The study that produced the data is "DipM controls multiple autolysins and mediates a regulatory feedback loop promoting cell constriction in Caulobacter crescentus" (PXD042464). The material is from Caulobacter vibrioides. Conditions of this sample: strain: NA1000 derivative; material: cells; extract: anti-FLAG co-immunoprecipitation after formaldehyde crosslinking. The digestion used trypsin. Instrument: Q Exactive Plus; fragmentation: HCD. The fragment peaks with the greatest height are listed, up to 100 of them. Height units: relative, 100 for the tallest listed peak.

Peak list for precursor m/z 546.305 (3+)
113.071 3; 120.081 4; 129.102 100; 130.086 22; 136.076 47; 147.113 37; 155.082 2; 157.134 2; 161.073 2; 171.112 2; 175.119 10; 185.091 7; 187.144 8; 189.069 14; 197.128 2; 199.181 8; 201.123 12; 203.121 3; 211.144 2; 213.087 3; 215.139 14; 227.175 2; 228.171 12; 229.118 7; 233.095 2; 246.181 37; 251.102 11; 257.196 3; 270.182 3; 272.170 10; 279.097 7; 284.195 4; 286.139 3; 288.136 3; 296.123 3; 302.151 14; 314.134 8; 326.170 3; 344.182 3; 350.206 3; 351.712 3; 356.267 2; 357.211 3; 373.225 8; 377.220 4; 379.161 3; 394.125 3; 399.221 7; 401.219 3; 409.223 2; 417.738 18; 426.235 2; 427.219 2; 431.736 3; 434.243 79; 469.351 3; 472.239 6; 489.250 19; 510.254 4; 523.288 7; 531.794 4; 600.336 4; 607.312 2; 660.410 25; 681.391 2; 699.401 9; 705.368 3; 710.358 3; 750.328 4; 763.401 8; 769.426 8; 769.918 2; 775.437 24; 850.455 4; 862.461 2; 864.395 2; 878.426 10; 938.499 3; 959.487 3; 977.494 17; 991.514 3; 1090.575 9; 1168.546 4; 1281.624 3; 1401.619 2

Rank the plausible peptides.
VKKLDDYDLIGMVK (confidence 99%)

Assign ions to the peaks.
y(1)-H2O	129.102
y(1)-NH3	130.086
Y immonium	136.076
y(1)	147.113
int(GM-CO)	161.073
int(IG)	171.112
int(GM)	189.069
int(LI-CO)	199.181
int(LD-CO)	201.123
b(2)-NH3	211.144
int(LI)	227.175
b(2)	228.171
int(LD)	229.118
y(2)	246.181
int(DY-CO)	251.102
int(KK)	257.196
int(DY)	279.097
int(LIG)	284.195
int(GMV)	288.136
int(IGM)	302.151
b(6)(2+)	350.206
b(3)	356.267
int(KLD)	357.211
y(3)	377.220
int(DDY)	394.125
int(DLIG)	399.221
int(IGMV)	401.219
b(7)(2+)	431.736
y(4)	434.243
b(4)	469.351
int(KLDD)	472.239
b(8)(2+)	489.250
y(6)	660.410
b(6)-H2O	681.391
b(6)	699.401
y(12)(2+)	705.368
y(13)(2+)	769.426
y(7)	775.437
b(7)	862.461
y(8)	938.499
b(8)-H2O	959.487
b(8)	977.494
b(9)	1090.575
y(10)	1168.546
y(11)	1281.624

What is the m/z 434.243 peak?
For m/z 434.243, the assignment is y(4): the last 4 residues (GMVK), charge 1+.